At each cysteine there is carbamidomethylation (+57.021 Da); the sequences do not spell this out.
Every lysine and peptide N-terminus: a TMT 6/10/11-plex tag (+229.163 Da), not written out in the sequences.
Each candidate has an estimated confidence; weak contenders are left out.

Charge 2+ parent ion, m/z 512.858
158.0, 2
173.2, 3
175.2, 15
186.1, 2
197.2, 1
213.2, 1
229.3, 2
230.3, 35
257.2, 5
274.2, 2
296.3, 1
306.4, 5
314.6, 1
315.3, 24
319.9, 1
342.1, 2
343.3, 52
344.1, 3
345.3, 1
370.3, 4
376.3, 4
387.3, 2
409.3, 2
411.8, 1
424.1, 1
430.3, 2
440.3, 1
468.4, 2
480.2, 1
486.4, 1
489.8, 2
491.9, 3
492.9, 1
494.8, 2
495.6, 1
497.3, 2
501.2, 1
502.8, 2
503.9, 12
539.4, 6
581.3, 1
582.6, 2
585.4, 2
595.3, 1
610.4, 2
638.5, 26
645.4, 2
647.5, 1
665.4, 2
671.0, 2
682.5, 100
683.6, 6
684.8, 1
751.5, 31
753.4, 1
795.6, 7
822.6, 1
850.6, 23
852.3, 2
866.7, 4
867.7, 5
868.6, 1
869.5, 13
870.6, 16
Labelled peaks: y1 (175.2), y3 (387.3), y6 (682.5), b1 (343.3), b3 (539.4), b4 (638.5), b5 (751.5), b6 (850.6), y2-NH3 (257.2), y3-NH3 (370.3), a1 (315.3), parent-H2O^2 (503.9), y6 M+1 (683.6)
Match: LPVVLVR [confident]
Molecular formula: C46[13C]4H90N11[15N]O10
Calculated monoisotopic mass: 1023.7007 Da
Matched intensity: 66%
Bonds covered: 5 of 6
Source protein: U3 small nucleolar ribonucleoprotein IMP3 (PAPYR_6780, A0ABQ8UEH6)
Residues: 110-116
Organism: Paratrimastix pyriformis

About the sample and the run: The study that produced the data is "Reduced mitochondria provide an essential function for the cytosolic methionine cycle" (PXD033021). organism=Paratrimastix pyriformis. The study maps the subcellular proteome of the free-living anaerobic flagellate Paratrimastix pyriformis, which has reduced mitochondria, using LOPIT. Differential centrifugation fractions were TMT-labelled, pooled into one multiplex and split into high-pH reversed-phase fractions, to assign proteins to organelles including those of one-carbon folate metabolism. Digestion protease: trypsin. Which instrument and fragmentation? Orbitrap Fusion and CID. Fragment tolerance: 0.5 m/z.